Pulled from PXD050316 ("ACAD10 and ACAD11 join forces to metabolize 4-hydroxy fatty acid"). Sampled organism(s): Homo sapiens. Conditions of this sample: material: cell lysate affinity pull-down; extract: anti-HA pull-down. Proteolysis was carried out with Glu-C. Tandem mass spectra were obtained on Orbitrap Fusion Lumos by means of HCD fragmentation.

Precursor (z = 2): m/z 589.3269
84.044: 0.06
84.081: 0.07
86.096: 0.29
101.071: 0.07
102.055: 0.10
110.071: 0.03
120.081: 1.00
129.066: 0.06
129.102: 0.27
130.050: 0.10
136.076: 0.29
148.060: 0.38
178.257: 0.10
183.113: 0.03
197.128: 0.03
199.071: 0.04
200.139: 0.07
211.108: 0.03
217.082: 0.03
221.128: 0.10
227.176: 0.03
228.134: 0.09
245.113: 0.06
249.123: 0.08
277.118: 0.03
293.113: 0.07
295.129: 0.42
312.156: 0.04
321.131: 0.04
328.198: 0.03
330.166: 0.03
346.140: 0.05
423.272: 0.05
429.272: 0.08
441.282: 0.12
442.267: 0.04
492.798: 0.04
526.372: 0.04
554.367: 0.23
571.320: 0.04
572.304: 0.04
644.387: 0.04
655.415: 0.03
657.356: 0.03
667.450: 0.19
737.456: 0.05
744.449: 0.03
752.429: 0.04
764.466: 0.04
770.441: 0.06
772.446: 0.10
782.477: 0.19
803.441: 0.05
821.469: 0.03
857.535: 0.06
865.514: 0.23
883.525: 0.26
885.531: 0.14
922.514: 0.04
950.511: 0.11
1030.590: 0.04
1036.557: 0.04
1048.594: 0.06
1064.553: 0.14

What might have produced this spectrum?
GAAKLLLDTFE (almost certain, 99%)

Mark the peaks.
- E-H2O immonium, 84.044
- K-NH3 immonium, 84.081
- L/I immonium, 86.096
- a2, 101.071
- E immonium, 102.055
- F immonium, 120.081
- b2, 129.066
- y1-H2O, 130.050
- y1, 148.060
- DT-H2O internal, 199.071
- AK internal, 200.139
- DT internal, 217.082
- TF-CO internal, 221.128
- LL internal, 227.176
- TF internal, 249.123
- y2-H2O, 277.118
- y2, 295.129
- LDT-H2O internal, 312.156
- b4, 328.198
- LDT internal, 330.166
- b5-H2O, 423.272
- b5, 441.282
- b9^2+, 442.267
- a6, 526.372
- b6, 554.367
- b7, 667.450
- b8-H2O, 764.466
- b8, 782.477
- b9-H2O, 865.514
- b9, 883.525
- b10, 1030.590

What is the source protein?
Centromere protein V (CENPV, Q7Z7K6), residues 131 to 141.

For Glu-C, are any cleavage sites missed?
There are none.